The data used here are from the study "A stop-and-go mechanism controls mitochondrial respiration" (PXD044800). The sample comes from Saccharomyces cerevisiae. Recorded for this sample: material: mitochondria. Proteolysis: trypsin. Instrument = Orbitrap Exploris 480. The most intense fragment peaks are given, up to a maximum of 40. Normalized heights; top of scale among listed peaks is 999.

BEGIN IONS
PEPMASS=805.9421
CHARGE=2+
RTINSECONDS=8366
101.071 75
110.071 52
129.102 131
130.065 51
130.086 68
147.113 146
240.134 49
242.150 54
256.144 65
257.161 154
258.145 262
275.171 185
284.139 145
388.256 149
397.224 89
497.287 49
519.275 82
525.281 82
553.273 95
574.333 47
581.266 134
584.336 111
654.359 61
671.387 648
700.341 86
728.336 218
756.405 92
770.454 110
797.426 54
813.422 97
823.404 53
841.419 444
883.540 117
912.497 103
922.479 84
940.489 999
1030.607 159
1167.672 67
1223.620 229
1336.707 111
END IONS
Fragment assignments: 940.489 = b9 | 671.387 = y5 | 841.419 = b8 | 258.145 = a3 | 1223.620 = b11 | 728.336 = b7 | 275.171 = y2 | 1030.607 = y8 | 257.161 = y2-H2O | 388.256 = y3 | 147.113 = y1 | 284.139 = internal PW | 581.266 = b6 | 129.102 = a2 | 883.540 = y7 | 1336.707 = b12 | 584.336 = y9^2 | 770.454 = y6 | 912.497 = a9 | 813.422 = a8 | 553.273 = a6 | 756.405 = y13^2 | 397.224 = internal PWL | 700.341 = a7 | 922.479 = b9-H2O | 525.281 = internal PWLQ | 519.275 = b10^2 | 101.071 = immonium Q | 130.086 = y1-NH3 | 1167.672 = y9 | 256.144 = internal PW-CO | 654.359 = y5-NH3 | 242.150 = internal LQ | 797.426 = parent-NH3^2 | 823.404 = b8-H2O | 110.071 = immonium H | 497.287 = internal HFLV | 574.333 = y4
Ranked matches:
1. VGEGTHFLVPWLQK | strong, 90%
Modifications: none
Chemical formula: C77H115N19O19
Precursor mass error: +5.0 ppm
Share of listed intensity explained: 98%
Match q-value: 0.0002
Protein: Prohibitin-1 (PHB1, P40961)
Location: 52-65
Precursor neutral mass: 1609.870 Da
Cleavage: one end was not made by the enzyme
Stretches of unproven order: G2-T5